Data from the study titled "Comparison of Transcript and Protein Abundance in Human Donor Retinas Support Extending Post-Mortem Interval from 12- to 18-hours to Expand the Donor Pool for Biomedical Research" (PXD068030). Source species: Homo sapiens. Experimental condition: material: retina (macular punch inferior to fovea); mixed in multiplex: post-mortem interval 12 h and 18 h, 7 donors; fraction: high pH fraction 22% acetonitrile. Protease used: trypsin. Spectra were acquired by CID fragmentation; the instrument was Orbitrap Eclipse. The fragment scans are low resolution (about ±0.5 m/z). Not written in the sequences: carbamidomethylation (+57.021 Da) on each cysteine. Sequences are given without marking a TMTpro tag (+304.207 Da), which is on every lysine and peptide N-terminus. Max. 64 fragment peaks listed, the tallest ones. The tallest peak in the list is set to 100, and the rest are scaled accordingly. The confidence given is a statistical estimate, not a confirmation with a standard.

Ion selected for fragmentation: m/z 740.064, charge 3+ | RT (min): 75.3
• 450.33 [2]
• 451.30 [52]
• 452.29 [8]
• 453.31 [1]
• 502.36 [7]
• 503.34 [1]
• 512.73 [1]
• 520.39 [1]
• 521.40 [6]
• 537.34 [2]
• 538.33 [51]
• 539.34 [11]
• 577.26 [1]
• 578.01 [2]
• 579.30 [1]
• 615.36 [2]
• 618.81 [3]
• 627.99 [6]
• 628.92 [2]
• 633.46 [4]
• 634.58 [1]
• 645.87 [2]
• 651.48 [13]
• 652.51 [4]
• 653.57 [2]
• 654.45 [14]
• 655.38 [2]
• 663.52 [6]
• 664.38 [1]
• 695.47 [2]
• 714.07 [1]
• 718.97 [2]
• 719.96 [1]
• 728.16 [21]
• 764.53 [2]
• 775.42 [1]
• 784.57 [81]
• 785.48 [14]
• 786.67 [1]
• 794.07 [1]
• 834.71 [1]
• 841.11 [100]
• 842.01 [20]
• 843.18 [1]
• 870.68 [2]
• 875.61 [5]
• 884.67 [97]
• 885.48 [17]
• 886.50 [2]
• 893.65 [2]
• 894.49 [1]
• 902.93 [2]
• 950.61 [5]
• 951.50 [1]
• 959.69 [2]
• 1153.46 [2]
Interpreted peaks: y1 451.30, y2 538.33, y3 651.48, y4 764.53, y5 893.65, b8^2 627.99, b9^2 663.52, b10^2 728.16, b11^2 784.57, b12^2 841.11, b13^2 884.67, y2-NH3 521.40, y3-H2O 633.46, b8-H2O^2 618.81, b9-H2O^2 654.45, y1 13C 452.29, y2 13C 539.34, y3-H2O 13C 634.58, y3 13C 652.51, y5 13C 894.49
Rank 1: LCSTEEETAELLSK
Certainty: confident
Modified residues: only the fixed ones
Calculated monoisotopic mass: 2217.1696 Da
Matched intensity: 81%
Species: Homo sapiens
Stretches of unproven order: L1-T8